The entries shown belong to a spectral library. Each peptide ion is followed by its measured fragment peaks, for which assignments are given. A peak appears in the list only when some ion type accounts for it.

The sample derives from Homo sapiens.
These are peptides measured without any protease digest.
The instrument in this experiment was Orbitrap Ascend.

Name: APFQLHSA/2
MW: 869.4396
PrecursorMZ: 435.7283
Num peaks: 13
110.0712 21 imm. H
120.0810 19 imm. F
141.1024 21 a2
169.0979 7 b2
177.0880 11 y2
314.1471 22 y3
373.1875 9 int(PFQ)
427.2291 12 y4
538.2640 12 y5-NH3
555.2905 13 y5
702.3579 58 y6
781.3989 27 b7
799.4108 100 y7
Posterior probability: 0.99

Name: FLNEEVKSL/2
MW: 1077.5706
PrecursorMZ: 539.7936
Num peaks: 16
120.0808 100 imm. F
132.1022 10 y1
201.1235 20 y2-H2O
215.1393 13 y4-NH3++
219.1340 12 y2
233.1651 76 a2
261.1605 13 b2
347.2292 20 y3
373.1354 21 int(NEE)
446.2986 8 y4
472.2035 10 int(NEEV)
530.7924 12 precursor-H2O++
575.3425 7 y5
704.3838 10 y6
818.4240 78 y7
931.5071 7 y8
Posterior probability: 0.99

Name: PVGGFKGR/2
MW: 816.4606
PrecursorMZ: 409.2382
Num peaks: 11
120.0809 39 imm. F
169.1337 36 a2
175.1196 19 y1
197.1283 6 b2
311.1767 11 b4
360.2354 9 y3
360.7121 5 y7++
564.3263 6 y5
604.3228 6 y6-NH3
621.3467 100 y6
720.4175 44 y7
Posterior probability: 0.99

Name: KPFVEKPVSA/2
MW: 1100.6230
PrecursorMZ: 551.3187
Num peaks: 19
120.0810 2 imm. F
177.0869 3 y2
209.1290 1 b2-NH3
226.1549 5 b2
344.2000 1 int(PFV)
355.2137 2 b3-H2O
373.2094 3 y4
454.7698 2 b8-NH3++
472.2938 2 b4
473.2410 3 int(PFVE)
501.3046 2 y5
506.7985 3 b9++
601.3340 6 b5
630.3480 3 y6
876.4855 11 y8
897.5568 5 a8
925.5518 11 b8
973.5362 35 y9
1101.6323 100 precursor
Posterior probability: 0.99